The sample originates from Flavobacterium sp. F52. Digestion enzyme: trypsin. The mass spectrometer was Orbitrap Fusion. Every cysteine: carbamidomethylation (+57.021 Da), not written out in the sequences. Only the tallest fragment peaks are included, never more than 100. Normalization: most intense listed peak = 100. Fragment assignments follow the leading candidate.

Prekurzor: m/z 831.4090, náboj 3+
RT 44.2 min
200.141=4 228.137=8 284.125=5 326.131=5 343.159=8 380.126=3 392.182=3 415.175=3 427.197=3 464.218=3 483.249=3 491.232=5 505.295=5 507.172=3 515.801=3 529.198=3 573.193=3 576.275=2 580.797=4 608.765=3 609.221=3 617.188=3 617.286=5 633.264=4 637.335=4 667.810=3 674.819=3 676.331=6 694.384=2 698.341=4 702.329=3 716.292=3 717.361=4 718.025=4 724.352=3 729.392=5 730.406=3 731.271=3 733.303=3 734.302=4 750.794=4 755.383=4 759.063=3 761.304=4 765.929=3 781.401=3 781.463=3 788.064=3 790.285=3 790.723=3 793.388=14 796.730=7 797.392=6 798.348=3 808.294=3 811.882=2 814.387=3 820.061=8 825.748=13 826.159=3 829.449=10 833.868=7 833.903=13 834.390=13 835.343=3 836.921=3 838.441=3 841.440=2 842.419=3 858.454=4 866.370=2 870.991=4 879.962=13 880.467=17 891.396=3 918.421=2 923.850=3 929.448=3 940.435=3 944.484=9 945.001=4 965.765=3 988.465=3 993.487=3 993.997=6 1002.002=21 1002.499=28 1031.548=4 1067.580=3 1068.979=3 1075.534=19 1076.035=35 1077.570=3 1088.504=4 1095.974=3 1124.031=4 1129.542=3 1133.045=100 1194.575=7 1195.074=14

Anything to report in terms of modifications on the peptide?
No modification to report.

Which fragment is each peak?
505.295 y4
781.401 y6
1031.548 y8
580.797 y9(2+)
637.335 y10(2+)
729.392 y12(2+)
829.449 y14(2+)
879.962 y15(2+)
944.484 y16(2+)
1002.002 y17(2+)
1075.534 y18(2+)
717.361 y18(3+)
1133.045 y19(2+)
793.388 y20(3+)
228.137 b2
343.159 b3
734.302 b6
835.343 b7
993.487 y17-NH3(2+)
1124.031 y19-H2O(2+)
326.131 b3-NH3
716.292 b6-H2O
200.141 a2
507.172 int. DFDE
880.467 y15(2+) isotope
993.997 y17-NH3(2+) isotope
1002.499 y17(2+) isotope
1076.035 y18(2+) isotope

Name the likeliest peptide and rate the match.
NIDFDETEAAILEHIFEETKK, 99%